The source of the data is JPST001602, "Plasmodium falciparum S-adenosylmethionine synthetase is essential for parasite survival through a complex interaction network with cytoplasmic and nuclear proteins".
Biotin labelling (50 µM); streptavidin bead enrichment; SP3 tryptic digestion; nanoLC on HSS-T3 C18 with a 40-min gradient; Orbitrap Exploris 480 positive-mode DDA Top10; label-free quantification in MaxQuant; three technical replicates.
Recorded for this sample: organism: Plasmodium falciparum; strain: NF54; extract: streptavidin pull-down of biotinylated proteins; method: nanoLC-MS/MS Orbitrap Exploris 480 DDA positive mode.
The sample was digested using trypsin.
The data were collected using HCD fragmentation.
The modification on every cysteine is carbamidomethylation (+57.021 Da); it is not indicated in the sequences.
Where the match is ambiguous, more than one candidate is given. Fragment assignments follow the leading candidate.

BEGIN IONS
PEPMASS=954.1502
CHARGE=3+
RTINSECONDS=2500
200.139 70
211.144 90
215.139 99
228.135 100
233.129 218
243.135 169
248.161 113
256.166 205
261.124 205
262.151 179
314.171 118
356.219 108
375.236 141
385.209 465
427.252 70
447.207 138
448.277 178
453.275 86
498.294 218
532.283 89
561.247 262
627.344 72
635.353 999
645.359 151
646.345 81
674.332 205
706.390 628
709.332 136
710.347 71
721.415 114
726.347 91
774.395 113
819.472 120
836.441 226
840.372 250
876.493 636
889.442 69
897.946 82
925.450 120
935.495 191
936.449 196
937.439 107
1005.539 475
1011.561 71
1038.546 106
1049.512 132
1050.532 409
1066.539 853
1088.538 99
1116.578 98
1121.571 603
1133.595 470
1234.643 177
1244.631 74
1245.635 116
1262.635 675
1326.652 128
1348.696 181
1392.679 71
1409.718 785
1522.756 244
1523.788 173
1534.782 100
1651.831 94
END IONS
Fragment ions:
ion	m/z
y2+ +TK	248.16
y4+ +SL	448.28
y7+ +SSV	721.42
y8+ +D	836.44
y9+ +V	935.50
y10+ +D	1050.53
y11+ +A	1121.57
y12+ +L	1234.64
y13+ +N	1348.70
y14+ +W	1534.78
y16++ +PY	897.95
y20++	1133.60
b2+ +NL	228.14
b6+	709.33
b7+ +M	840.37
b9+ +LI	1066.54
b11+ +PY	1326.65
y16-NH3++	889.44
b9-NH3+	1049.51
a2+	200.14
a9+	1038.55
int(PYW)	447.21
int(PYWN)	561.25
int(PYWNL)	674.33
Match: NLETHNMLIPYWNLADVDSSVSLTK
Posterior probability: 99%
Next best: nothing close
Modifications: none; Chemical formula: C127H198N32O41S; Mass error: +6.1 ppm; Backbone bonds with an ion: 15 of 24; Observed mass: 2859.429 Da; Stretches of unproven order: N1-L2, E3-H5, P10-Y11, S19-V21, S22-L23, T24-K25
Further peaks fit a co-eluting peptide: AALELFEQEGLAPYLSR (2+, m/z 954.00): b3+ 256.17, y2+ 262.15, y3+ 375.24, b4+ 385.21, b5+ 498.29, y5+ 635.35, b6+ 645.36, y6+ 706.39, y7+ 819.47, y8+ 876.49, y9+ 1005.54, y11+ 1262.64, y12+ 1409.72, y14+ 1651.83